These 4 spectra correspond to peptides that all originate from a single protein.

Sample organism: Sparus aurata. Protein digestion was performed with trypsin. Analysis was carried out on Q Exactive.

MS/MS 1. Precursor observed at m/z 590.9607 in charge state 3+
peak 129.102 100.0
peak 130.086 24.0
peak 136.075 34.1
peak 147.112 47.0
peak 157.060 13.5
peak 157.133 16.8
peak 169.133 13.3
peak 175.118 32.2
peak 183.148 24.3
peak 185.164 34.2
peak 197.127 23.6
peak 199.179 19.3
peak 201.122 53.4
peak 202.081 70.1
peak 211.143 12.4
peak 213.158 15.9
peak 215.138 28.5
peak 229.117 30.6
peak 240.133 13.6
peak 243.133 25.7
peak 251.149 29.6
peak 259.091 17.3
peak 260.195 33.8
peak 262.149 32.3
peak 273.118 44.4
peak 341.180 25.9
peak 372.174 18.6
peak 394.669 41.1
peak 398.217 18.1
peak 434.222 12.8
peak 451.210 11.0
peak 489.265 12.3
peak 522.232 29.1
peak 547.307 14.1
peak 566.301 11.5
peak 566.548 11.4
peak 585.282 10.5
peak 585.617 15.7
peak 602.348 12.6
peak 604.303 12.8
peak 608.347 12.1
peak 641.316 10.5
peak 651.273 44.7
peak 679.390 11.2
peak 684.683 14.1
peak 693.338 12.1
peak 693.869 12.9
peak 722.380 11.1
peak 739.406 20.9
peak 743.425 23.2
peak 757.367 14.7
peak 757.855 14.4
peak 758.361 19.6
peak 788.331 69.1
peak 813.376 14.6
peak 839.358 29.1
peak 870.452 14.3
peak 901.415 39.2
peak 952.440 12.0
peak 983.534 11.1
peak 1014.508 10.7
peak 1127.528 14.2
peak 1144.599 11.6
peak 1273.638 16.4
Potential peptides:
#1 KQELEEILHEMESR - 95%
Assigned peaks:
- y1, 175.118
- y2, 262.149
- y4, 522.232
- y5, 651.273
- y6, 788.331
- y6^2+, 394.669
- y7, 901.415
- y7^2+, 451.210
- y11^2+, 693.338
- y12^2+, 757.855
- b6, 757.367
- b7, 870.452
- b8, 983.534
- y13-NH3^2+, 813.376
- b2-NH3, 240.133
- prec-NH3^3+, 585.282
- internal ELE, 372.174
- prec-NH3^3+ iso1, 585.617
- y12^2+ iso1, 758.361

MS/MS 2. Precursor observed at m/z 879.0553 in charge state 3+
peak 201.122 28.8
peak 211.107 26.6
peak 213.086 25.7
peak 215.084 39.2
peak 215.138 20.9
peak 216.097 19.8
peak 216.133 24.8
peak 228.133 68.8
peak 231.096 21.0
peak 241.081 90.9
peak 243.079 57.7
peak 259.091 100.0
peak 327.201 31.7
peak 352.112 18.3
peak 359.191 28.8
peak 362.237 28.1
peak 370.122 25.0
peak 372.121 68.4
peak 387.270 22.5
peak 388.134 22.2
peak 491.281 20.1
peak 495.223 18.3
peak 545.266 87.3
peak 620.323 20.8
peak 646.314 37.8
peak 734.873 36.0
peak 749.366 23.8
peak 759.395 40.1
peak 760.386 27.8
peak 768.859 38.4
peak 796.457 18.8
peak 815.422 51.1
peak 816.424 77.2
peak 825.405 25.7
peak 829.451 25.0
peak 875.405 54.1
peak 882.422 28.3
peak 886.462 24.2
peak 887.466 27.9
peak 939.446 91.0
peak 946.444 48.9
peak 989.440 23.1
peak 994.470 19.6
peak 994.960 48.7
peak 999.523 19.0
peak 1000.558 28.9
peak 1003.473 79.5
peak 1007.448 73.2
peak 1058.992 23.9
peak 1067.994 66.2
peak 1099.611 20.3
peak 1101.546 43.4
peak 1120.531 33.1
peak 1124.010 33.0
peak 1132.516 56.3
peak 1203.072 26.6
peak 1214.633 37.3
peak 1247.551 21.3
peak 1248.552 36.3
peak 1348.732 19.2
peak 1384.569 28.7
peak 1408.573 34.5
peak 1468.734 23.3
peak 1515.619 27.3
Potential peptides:
#1 [Gln->pyro-Glu]-QMEEEQNNLREMLEEEEESKK - 99%
Assigned peaks:
- y3, 362.237
- y4, 491.281
- y5, 620.323
- y6, 749.366
- y8, 1007.448
- y9, 1120.531
- y12^2+, 768.859
- y13^2+, 825.405
- y14^2+, 882.422
- y15^2+, 939.446
- y16^2+, 1003.473
- y17^2+, 1067.994
- y18^2+, 1132.516
- b2, 243.079
- b3, 372.121
- b11, 1384.569
- b12, 1515.619
- y8-H2O, 989.440
- y8-H2O^2+, 495.223
- y16-H2O^2+, 994.470
- y16-NH3^2+, 994.960
- y17-H2O^2+, 1058.992
- y18-NH3^2+, 1124.010
- a2, 215.084
- internal SK, 216.133
- internal NL, 228.133
- internal EE-CO, 231.096
- internal EE-H2O, 241.081
- internal EE, 259.091
- internal EEE-H2O, 370.122
- internal EEE, 388.134

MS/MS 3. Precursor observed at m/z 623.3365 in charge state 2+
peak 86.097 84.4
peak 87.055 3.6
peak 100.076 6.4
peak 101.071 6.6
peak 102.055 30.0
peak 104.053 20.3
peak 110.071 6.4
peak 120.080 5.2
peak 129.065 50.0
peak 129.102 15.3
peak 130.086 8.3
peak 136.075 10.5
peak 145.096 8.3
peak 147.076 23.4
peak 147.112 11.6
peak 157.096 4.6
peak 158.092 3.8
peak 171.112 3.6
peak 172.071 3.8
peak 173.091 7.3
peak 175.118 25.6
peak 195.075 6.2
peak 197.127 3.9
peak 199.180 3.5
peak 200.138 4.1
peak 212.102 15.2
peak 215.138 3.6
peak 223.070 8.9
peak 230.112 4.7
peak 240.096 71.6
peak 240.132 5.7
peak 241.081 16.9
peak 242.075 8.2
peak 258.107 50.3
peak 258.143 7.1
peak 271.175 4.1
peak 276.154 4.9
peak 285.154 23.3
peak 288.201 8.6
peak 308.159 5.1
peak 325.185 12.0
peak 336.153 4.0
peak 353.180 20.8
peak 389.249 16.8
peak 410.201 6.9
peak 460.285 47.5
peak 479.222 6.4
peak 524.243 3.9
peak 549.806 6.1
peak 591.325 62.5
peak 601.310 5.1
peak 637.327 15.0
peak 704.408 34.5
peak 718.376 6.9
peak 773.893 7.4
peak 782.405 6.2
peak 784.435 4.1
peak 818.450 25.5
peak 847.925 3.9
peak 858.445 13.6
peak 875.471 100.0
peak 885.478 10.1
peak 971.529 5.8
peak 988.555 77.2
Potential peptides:
#1 EQLGNLMATLR - 99%
Assigned peaks:
- y1, 175.118
- y2, 288.201
- y3, 389.249
- y4, 460.285
- y5, 591.325
- y6, 704.408
- y7, 818.450
- y8, 875.471
- y9, 988.555
- b2, 258.107
- y1-NH3, 158.092
- y2-NH3, 271.175
- y8-NH3, 858.445
- y9-NH3, 971.529
- y10-H2O^2+, 549.806
- b2-H2O, 240.096
- b2-NH3, 241.081
- b3-H2O, 353.180
- b4-H2O, 410.201
- b5-H2O, 524.243
- b6-H2O, 637.327
- a1, 102.055
- a2, 230.112
- internal AT-CO, 145.096
- internal LG, 171.112
- internal GN, 172.071
- internal AT, 173.091
- internal TL-H2O, 197.127
- internal TL, 215.138
- internal LGN, 285.154
- imm L/I, 86.097
- imm N, 87.055
- imm Q, 101.071
- imm M, 104.053

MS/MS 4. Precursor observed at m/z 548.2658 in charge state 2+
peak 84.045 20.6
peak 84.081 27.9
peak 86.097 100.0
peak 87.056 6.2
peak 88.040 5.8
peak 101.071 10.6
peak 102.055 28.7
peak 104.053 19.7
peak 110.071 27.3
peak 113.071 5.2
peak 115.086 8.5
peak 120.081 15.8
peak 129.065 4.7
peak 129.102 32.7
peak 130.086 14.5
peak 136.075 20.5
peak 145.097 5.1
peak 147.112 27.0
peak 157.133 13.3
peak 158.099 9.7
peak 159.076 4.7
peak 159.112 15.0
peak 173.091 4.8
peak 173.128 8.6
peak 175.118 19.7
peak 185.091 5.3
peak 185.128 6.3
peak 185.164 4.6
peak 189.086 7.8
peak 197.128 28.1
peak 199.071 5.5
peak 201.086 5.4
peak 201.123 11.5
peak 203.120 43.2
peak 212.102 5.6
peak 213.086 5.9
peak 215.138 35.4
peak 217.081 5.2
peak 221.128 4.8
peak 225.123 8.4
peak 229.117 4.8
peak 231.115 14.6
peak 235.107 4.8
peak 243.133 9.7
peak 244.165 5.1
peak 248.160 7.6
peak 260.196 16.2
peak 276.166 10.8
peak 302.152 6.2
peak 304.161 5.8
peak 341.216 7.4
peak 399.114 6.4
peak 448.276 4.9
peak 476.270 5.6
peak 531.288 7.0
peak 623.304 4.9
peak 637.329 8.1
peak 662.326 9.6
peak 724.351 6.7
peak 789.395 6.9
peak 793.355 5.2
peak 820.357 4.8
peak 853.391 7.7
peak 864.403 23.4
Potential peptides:
#1 ELETM[Oxidation]TDLK - 99%
Assigned peaks:
- y1, 147.112
- y2, 260.196
- y4, 476.270
- y5, 623.304
- y6, 724.351
- y7, 853.391
- b2, 243.133
- y1-H2O, 129.102
- y1-NH3, 130.086
- y7-CH4SO, 789.395
- b2-H2O, 225.123
- a1, 102.055
- a2, 215.138
- imm E-H2O, 84.045
- imm K-NH3, 84.081
- imm L/I, 86.097
- imm D, 88.040
- imm M, 104.053

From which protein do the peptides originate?
Myosin-9 (MYH9, A0A671YDP7).